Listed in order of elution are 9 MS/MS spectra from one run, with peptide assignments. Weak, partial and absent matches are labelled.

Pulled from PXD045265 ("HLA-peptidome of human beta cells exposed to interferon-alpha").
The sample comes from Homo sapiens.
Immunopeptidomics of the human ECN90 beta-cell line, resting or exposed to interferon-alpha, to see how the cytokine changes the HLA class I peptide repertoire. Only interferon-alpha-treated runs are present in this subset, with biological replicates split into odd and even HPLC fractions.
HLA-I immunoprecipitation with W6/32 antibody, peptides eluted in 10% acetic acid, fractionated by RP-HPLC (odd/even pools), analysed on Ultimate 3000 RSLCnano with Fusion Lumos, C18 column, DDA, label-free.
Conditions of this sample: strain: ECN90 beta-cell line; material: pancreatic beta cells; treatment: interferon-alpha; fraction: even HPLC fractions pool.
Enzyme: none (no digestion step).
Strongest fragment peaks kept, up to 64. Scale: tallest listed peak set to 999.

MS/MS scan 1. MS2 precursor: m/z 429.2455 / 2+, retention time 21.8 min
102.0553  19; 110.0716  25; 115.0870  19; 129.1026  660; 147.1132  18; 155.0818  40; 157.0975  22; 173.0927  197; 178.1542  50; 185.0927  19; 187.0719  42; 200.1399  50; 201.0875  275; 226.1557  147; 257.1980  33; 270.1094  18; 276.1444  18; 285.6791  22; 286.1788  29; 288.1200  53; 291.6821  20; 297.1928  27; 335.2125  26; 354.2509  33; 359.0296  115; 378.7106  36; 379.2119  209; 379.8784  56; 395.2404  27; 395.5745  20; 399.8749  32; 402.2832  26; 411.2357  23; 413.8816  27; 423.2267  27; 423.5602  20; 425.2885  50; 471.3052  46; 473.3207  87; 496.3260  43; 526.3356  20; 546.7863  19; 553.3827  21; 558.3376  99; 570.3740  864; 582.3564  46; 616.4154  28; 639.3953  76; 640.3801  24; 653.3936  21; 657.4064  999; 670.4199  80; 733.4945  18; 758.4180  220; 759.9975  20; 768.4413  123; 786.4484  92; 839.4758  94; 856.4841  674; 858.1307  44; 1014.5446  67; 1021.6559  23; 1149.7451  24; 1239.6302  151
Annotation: y3 (402.2832), y4 (473.3207), y5 (570.3740), y6 (657.4064), y7 (786.4484), b2 (201.0875), b3 (288.1200), y6-H2O (639.3953), y6-NH3 (640.3801), y7-H2O (768.4413), b3-H2O (270.1094), a2 (173.0927), internal SP-CO (157.0975), internal SP (185.0927), internal AK (200.1399), internal PAK (297.1928), immonium E (102.0553)
Putative peptide: AESPAKRV 95%
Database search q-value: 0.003

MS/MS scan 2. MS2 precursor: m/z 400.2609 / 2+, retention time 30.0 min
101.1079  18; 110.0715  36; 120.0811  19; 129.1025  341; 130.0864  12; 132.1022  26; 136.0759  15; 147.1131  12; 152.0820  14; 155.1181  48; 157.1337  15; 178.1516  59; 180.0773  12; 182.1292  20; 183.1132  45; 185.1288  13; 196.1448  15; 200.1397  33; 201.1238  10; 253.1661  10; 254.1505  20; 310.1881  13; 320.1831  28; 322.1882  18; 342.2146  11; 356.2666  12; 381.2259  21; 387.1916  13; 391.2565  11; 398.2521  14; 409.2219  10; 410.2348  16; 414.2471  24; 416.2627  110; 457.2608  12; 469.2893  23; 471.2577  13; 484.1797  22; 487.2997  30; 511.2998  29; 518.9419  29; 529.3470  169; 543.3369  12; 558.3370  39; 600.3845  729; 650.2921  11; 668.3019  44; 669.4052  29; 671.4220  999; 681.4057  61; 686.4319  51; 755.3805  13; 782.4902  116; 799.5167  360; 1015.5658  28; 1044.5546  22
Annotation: y1 (132.1022), y4 (416.2627), y5 (529.3470), y6 (600.3845), y7 (671.4220), b2 (200.1397), y2-H2O (185.1288), y3-NH3 (342.2146), y4-H2O (398.2521), b2-H2O (182.1292), b2-NH3 (183.1132), b3-H2O (253.1661), b3-NH3 (254.1505), a1 (101.1079), precursor-H2O 2+ (391.2565), precursor (799.5167)
Putative peptide: KAALGRAL 95%
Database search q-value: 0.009

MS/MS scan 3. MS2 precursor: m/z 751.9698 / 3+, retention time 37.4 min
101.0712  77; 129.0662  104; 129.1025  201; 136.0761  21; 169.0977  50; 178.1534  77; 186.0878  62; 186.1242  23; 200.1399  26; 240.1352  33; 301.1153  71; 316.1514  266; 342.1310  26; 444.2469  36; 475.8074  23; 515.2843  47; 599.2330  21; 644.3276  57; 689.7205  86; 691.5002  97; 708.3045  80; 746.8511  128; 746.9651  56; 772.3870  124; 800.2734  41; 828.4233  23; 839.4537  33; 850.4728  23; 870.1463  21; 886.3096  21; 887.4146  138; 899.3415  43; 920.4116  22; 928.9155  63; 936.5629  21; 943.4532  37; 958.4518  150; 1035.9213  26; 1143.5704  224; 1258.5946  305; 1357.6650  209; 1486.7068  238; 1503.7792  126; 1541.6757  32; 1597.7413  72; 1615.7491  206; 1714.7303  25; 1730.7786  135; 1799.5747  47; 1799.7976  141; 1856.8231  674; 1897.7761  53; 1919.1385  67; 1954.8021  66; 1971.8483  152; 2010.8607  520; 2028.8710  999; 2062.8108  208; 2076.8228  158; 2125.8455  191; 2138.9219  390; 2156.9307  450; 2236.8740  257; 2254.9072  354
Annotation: no ion series assigned
Putative peptide: none found

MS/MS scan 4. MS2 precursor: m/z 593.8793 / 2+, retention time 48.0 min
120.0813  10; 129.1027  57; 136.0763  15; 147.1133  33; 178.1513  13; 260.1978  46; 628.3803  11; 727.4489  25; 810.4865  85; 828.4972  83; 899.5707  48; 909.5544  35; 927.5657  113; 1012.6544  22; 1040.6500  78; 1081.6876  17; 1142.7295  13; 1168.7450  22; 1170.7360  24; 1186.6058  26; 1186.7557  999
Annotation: no ion series assigned
Putative peptide: unidentified

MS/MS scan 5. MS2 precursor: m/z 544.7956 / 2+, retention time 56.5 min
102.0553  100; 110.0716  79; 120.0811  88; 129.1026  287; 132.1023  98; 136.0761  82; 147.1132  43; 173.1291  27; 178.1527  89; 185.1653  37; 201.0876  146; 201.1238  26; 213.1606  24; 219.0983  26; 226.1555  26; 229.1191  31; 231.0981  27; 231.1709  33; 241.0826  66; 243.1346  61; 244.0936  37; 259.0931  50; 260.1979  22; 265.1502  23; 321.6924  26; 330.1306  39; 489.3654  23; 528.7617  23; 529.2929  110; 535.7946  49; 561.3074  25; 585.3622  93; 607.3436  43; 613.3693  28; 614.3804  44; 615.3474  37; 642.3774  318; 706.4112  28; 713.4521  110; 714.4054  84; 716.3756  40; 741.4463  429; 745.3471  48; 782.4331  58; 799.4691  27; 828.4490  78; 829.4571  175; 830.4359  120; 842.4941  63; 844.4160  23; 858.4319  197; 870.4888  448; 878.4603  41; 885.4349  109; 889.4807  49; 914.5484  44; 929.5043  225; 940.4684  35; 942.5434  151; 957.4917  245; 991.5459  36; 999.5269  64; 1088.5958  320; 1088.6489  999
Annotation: y1 (132.1023), b5 (585.3622), b6 (714.4054), b7 (828.4490), b8 (957.4917), y2-H2O (243.1346), b8-NH3 (940.4684), precursor-H2O 2+ (535.7946), immonium E (102.0553)
Putative peptide: KLTELENEL 80% or something unlisted 20%

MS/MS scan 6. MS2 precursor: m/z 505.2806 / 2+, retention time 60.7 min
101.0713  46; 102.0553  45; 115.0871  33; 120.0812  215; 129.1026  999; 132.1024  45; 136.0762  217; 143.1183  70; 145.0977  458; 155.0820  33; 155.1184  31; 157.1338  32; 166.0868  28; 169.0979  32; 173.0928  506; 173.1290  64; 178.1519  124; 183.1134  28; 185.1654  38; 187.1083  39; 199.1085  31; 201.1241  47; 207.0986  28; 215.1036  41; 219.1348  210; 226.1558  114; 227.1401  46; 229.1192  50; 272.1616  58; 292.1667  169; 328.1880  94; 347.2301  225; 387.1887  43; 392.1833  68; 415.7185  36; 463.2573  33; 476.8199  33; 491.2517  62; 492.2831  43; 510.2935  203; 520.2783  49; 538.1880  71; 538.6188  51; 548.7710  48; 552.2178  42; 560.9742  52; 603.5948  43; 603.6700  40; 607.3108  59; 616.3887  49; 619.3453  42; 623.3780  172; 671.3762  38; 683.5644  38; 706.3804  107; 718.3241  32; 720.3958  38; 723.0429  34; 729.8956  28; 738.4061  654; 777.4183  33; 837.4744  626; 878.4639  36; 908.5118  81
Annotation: y1 (132.1024), y2 (219.1348), y3 (347.2301), y4 (510.2935), y5 (623.3780), y6 (738.4061), y7 (837.4744), y8 (908.5118), b2 (173.0928), b3 (272.1616), b4 (387.1887), b8 (878.4639), y2-H2O (201.1241), y4-H2O (492.2831), y6-H2O (720.3958), b2-H2O (155.0820), a2 (145.0977), internal VD-CO (187.1083), internal VD (215.1036), internal DL (229.1192), internal YK (292.1667), internal VDL (328.1880), internal DLY (392.1833), internal VDLY (491.2517), internal DLYK (520.2783), immonium Y (136.0762)
Putative peptide: TAVDLYKSL 99%
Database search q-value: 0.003

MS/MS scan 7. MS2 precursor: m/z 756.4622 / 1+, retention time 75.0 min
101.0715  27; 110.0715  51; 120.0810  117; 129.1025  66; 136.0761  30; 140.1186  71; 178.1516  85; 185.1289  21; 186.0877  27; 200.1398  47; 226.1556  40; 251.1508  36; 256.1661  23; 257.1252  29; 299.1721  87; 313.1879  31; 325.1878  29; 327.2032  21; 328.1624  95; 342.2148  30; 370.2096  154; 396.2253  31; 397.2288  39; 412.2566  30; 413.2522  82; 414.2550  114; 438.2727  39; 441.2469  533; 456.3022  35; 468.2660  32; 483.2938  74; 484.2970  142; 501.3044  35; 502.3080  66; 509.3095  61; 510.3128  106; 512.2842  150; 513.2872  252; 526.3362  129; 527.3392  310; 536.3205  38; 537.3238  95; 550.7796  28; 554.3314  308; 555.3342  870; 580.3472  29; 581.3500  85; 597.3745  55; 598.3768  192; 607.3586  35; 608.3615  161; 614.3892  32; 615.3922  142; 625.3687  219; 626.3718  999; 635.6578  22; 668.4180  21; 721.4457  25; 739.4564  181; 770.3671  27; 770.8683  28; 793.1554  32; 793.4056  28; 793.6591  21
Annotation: y6 (501.3044), y7 (614.3892), b3 (256.1661), b4 (313.1879), b5 (370.2096), b6 (441.2469), b7 (554.3314), b8 (625.3687), y2-H2O (185.1289), b7-H2O (536.3205), b8-H2O (607.3586), a5 (342.2148), a6 (413.2522), a7 (526.3362), a8 (597.3745)
Putative peptide: AALGGALAL 95%
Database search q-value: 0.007

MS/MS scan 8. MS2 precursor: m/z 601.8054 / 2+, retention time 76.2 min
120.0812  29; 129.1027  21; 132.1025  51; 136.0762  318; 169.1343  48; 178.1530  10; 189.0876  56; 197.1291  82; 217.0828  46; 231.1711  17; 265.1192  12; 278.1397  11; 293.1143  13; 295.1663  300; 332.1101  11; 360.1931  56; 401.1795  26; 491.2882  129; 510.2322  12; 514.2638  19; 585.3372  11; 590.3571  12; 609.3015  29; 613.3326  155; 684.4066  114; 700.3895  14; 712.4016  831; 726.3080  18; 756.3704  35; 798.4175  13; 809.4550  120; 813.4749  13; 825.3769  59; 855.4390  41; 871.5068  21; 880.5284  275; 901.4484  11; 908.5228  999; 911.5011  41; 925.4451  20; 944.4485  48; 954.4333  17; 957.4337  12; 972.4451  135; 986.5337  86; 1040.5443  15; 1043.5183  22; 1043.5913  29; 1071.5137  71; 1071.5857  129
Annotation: y1 (132.1025), y2 (231.1711), y8 (871.5068), y9 (986.5337), b2 (217.0828), b3 (332.1101), b7 (726.3080), b8 (825.3769), b9 (972.4451), b10 (1071.5137), b9-H2O (954.4333), a2 (189.0876), a9 (944.4485), a10 (1043.5183), immonium F (120.0812)
Putative peptide: SEDGSLHVFVL 90%
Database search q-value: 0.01
Probably mixed in: REDIVVPVYL [z=2] - y2 (295.1663), b3 (401.1795), y4 (491.2882), b4 (514.2638), y5 (590.3571), b5 (613.3326), b6 (712.4016), b7 (809.4550), b8 (908.5228), b9 (1071.5857)

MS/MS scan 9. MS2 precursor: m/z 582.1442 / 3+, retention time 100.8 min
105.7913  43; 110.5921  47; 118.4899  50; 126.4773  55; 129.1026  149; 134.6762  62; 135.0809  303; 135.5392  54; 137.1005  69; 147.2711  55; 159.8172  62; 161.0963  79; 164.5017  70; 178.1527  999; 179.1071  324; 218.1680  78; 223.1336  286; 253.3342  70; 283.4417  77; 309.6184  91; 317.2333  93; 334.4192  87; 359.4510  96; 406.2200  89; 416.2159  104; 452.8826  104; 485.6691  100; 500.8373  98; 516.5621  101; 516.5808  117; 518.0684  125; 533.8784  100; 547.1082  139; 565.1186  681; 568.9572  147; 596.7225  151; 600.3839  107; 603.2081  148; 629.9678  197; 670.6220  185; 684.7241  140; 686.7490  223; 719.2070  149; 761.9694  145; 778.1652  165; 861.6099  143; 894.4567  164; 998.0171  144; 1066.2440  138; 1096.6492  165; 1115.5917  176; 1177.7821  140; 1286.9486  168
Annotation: no ion series assigned
Putative peptide: no reliable match